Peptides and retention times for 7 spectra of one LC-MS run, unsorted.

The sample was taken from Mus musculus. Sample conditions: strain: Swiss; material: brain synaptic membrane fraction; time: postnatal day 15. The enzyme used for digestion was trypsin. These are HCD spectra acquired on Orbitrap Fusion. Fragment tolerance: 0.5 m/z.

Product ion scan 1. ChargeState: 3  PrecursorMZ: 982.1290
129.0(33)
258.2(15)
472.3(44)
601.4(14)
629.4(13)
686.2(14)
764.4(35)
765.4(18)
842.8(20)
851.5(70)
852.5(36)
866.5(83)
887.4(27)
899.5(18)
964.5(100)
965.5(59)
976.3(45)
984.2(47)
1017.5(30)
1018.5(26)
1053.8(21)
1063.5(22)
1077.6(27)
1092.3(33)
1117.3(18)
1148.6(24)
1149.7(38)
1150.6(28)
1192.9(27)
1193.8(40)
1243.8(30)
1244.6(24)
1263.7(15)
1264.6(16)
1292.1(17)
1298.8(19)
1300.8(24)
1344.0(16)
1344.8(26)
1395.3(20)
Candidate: GVTSNTSDSESSSKGQEDAILSYEPVTR [very strong, 99%]
Labelled peaks:
mz,ion
472.3,y4
601.4,y5 +E
764.4,y6 +Y
851.5,y7 +S
964.5,y8 +L
1077.6,y9 +I
1148.6,y10 +A
1263.7,y11 +D
984.2,y18²⁺
1092.3,y20²⁺ +SE
1149.7,y21²⁺ +D
1192.9,y22²⁺ +S
1243.8,y23²⁺ +T
1300.8,y24²⁺ +N
1344.0,y25²⁺ +S
258.2,b3 +GVT
629.4,b7-H2O
129.0,a2
976.3,precursor-H2O³⁺
765.4,y6 iso1
852.5,y7 iso1
965.5,y8 iso1
RT (min): 51.2

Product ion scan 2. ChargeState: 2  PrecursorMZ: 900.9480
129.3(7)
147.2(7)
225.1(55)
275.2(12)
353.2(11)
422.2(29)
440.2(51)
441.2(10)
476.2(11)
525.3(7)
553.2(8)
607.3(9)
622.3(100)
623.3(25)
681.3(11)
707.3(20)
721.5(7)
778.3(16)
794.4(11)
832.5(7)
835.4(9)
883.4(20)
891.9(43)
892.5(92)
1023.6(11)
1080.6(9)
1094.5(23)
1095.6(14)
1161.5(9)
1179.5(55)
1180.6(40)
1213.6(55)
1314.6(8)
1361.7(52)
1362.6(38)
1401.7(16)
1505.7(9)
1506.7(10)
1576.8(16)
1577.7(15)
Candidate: HSAGSPGIASTNVPSYQK [very strong, 99%]
Labelled peaks:
mz,ion
147.2,y1 +K
275.2,y2 +Q
525.3,y4 +SY
622.3,y5 +P
721.5,y6 +V
835.4,y7 +N
1023.6,y9 +ST
1094.5,y10 +A
1361.7,y13 +PGI
681.3,y13²⁺
1505.7,y15 +GS
1576.8,y16 +A
832.5,y17²⁺ +S
225.1,b2 +HS
353.2,b4 +AG
440.2,b5 +S
707.3,b8 +PGI
778.3,b9 +A
1080.6,b12 +STN
1179.5,b13 +V
422.2,b5-H2O
1161.5,b13-H2O
891.9,precursor-H2O²⁺
441.2,b5 iso1
623.3,y5 iso1
1095.6,y10 iso1
1180.6,b13 iso1
1362.6,y13 iso1
1506.7,y15 iso1
1577.7,y16 iso1
RT (min): 28.6

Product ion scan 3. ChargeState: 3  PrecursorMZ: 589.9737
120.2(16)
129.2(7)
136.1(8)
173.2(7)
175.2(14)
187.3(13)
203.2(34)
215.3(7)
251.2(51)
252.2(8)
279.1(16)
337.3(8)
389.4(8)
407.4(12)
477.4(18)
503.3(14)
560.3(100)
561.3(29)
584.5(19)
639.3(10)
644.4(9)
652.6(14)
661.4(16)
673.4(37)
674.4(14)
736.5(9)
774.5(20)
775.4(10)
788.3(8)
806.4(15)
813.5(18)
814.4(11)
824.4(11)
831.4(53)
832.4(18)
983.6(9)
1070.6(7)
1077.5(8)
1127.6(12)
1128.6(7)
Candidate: FMGSSLGSGLGTLGNTIR [very strong, 99%]
Labelled peaks:
mz,ion
175.2,y1 +R
389.4,y3 +TI
503.3,y4 +N
560.3,y5 +G
673.4,y6 +L
337.3,y6²⁺
774.5,y7 +T
831.4,y8 +G
279.1,b2 +FM
824.4,b9
813.5,y8-H2O
983.6,y10-H2O
1070.6,y11-H2O
1127.6,y12-H2O
736.5,y16-H2O²⁺
806.4,b9-H2O
1077.5,b12-H2O
788.3,b17-H2O²⁺
251.2,a2
561.3,y5 iso1
674.4,y6 iso1
775.4,y7 iso1
832.4,y8 iso1
RT (min): 75.0

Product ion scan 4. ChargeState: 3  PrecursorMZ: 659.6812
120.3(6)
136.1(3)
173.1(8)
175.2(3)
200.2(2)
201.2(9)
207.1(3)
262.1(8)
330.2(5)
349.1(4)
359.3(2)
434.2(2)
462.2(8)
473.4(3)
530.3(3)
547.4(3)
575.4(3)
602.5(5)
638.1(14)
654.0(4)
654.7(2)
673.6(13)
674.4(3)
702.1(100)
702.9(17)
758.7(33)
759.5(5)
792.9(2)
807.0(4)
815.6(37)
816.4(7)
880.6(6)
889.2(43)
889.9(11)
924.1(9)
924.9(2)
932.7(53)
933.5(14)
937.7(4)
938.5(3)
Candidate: ISFNLGAAEEVERLAAMR [very strong, 99%]
Labelled peaks:
mz,ion
175.2,y1 +R
473.4,y8²⁺
602.5,y10²⁺ +EE
638.1,y11²⁺ +A
673.6,y12²⁺ +A
702.1,y13²⁺ +G
758.7,y14²⁺ +L
815.6,y15²⁺ +N
889.2,y16²⁺ +F
932.7,y17²⁺ +S
201.2,b2 +IS
462.2,b4 +FN
575.4,b5 +L
330.2,b3-H2O
173.1,a2
434.2,a4
120.3,imm(F)
RT (min): 85.9

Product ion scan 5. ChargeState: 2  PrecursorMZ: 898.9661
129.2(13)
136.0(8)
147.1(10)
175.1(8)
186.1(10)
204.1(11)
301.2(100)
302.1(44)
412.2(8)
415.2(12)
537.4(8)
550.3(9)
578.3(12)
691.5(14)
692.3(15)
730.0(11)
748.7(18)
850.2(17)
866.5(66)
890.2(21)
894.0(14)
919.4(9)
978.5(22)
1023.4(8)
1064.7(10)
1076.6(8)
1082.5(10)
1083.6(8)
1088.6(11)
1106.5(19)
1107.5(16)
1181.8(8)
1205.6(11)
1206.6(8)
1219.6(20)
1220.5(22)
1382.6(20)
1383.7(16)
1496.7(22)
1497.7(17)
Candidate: GMILYLQKEEYQPGK [very strong, 99%]
Labelled peaks:
mz,ion
147.1,y1 +K
204.1,y2 +G
301.2,y3 +P
978.5,y8
1106.5,y9 +Q
1219.6,y10 +L
1382.6,y11 +Y
692.3,y11²⁺
415.2,b4
578.3,b5 +Y
1076.6,b9
1205.6,b10 +E
1496.7,b12 +YQ
186.1,y2-H2O
412.2,y4-NH3
550.3,a5
890.2,precursor-H2O²⁺
136.0,imm(Y)
1107.5,y9 iso1
1206.6,b10 iso1
1383.7,y11 iso1
1497.7,b12 iso1
RT (min): 51.1

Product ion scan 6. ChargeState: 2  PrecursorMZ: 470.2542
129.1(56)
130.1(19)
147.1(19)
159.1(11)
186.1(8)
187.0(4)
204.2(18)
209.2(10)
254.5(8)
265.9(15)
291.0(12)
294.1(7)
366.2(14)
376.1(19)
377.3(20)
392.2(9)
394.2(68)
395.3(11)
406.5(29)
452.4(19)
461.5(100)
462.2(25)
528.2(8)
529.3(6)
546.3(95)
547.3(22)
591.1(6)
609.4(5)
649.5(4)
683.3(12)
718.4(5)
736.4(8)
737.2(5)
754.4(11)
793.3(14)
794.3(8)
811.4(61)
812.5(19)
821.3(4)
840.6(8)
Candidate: KGAHPGTSGK [very strong, 99%]
Labelled peaks:
mz,ion
147.1,y1 +K
204.2,y2 +G
291.0,y3 +S
392.2,y4 +T
546.3,y6 +PG
683.3,y7 +H
754.4,y8 +A
811.4,y9 +G
406.5,y9²⁺
394.2,b4
649.5,b7 +PGT
793.3,b9 +SG
129.1,y1-H2O
528.2,y6-H2O
376.1,b4-H2O
377.3,b4-NH3
718.4,b8-H2O
366.2,a4
461.5,precursor-H2O²⁺
462.2,precursor-NH3²⁺
395.3,b4 iso1
547.3,y6 iso1
812.5,y9 iso1
RT (min): 14.3

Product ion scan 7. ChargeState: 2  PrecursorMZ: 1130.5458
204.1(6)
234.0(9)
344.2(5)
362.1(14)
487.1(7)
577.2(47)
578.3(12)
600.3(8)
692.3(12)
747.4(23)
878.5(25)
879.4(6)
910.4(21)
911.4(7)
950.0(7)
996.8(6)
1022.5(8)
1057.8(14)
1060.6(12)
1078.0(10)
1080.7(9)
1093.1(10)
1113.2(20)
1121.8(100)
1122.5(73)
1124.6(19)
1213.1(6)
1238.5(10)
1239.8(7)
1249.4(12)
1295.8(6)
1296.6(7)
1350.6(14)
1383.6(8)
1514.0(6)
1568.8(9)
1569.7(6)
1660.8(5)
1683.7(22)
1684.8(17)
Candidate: NRSELFYTLNGSSVDSQQSK [very strong, 99%]
Labelled peaks:
mz,ion
234.0,y2 +SK
362.1,y3 +Q
577.2,y5 +SQ
692.3,y6 +D
878.5,y8 +SV
1022.5,y10 +GS
1249.4,y12 +LN
1350.6,y13 +T
1660.8,y15 +FY
487.1,b4
600.3,b5 +L
747.4,b6 +F
910.4,b7 +Y
1124.6,b9 +TL
1238.5,b10 +N
1295.8,b11 +G
1568.8,b14 +SSV
1683.7,b15 +D
950.0,b17²⁺ +SQ
1057.8,b19²⁺ +QS
344.2,y3-H2O
1121.8,precursor-H2O²⁺
578.3,y5 iso1
879.4,y8 iso1
911.4,b7 iso1
1569.7,b14 iso1
1684.8,b15 iso1
RT (min): 46.8